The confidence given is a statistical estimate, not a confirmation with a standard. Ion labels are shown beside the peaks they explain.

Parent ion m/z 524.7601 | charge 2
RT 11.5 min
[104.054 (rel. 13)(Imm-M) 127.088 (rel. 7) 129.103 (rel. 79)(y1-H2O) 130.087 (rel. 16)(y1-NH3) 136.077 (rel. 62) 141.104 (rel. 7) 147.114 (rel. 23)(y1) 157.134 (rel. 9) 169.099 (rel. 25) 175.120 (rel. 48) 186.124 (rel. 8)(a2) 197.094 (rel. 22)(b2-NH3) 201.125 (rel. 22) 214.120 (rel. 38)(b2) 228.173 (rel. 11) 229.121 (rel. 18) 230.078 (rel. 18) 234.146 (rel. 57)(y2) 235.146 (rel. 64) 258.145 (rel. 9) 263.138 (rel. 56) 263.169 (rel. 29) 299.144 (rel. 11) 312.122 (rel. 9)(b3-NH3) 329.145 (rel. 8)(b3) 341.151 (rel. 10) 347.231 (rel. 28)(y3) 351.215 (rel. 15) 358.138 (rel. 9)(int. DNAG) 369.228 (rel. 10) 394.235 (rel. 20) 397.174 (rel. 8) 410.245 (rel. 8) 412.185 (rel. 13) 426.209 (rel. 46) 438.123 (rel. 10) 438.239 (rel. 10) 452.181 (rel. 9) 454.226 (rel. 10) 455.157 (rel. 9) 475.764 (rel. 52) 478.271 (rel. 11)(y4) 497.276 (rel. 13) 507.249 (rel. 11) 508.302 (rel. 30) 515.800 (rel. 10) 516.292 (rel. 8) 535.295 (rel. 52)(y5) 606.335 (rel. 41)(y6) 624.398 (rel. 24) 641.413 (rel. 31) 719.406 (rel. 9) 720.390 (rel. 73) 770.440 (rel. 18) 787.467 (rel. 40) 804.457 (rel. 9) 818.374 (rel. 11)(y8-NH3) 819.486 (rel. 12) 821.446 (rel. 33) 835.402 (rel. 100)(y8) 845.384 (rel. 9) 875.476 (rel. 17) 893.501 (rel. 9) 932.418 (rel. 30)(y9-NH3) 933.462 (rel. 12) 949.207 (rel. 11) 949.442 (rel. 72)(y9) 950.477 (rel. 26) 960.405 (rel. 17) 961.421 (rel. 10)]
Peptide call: VNDNAGMLSK (99%)
Explained intensity: 37% | Bond coverage: 9 of 9 | Measured neutral mass: 1047.506 Da

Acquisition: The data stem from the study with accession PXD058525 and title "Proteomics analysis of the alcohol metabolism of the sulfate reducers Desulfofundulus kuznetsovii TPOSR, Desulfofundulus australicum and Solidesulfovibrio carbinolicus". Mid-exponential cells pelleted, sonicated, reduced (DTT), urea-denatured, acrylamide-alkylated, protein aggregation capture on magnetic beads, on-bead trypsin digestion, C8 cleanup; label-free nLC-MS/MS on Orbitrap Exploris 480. The sample: material: cells; genotype: wild type; treatment: electron donor: ethanol; dose: 20 mM; medium: sulfate basal medium with cobalt and vitamin B12; time: mid-exponential phase. Proteins were subjected to digestion with trypsin. Fragmentation: HCD; instrument: Orbitrap Exploris 480.